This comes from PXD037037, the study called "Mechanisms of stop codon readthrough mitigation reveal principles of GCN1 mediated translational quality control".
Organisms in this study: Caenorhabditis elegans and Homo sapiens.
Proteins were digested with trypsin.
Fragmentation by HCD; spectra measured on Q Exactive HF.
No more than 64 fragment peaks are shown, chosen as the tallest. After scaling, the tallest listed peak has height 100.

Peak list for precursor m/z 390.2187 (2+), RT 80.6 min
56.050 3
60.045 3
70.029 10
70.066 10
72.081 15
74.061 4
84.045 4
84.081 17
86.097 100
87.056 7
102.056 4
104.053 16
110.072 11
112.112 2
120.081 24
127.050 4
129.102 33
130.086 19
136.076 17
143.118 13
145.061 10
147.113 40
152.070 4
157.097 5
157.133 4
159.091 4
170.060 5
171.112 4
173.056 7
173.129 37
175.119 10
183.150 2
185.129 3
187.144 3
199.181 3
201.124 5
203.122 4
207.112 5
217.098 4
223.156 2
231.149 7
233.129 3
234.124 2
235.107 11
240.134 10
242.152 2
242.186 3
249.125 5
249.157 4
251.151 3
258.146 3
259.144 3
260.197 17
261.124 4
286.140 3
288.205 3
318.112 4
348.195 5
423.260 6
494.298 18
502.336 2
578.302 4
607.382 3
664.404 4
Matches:
1) N(deam)GLAYLK (99%)
Calculated monoisotopic mass: 778.4225 Da
Error: +0.4 ppm
Share of listed intensity explained: 57%
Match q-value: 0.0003
Protein: Myosin-11 (nmy-1, Q20641)
Residues: 821-827
Species: Caenorhabditis elegans
Measured neutral mass: 778.423 Da
Ions assigned:
| m/z | ion |
|---|---|
| 147.113 | y1 |
| 260.197 | y2 |
| 423.260 | y3 |
| 494.298 | y4 |
| 607.382 | y5 |
| 664.404 | y6 |
| 173.056 | b2 |
| 286.140 | b3 |
| 129.102 | y1-H2O |
| 130.086 | y1-NH3 |
| 242.186 | y2-H2O |
| 145.061 | a2 |
| 258.146 | a3 |
| 143.118 | internal-GL-CO |
| 157.133 | internal-LA-CO |
| 171.112 | internal-GL |
| 185.129 | internal-LA |
| 207.112 | internal-AY-CO |
| 235.107 | internal-AY |
| 242.152 | internal-GLA |
| 348.195 | internal-LAY |
| 84.081 | immonium K-NH3 |
| 86.097 | immonium L/I |
| 136.076 | immonium Y |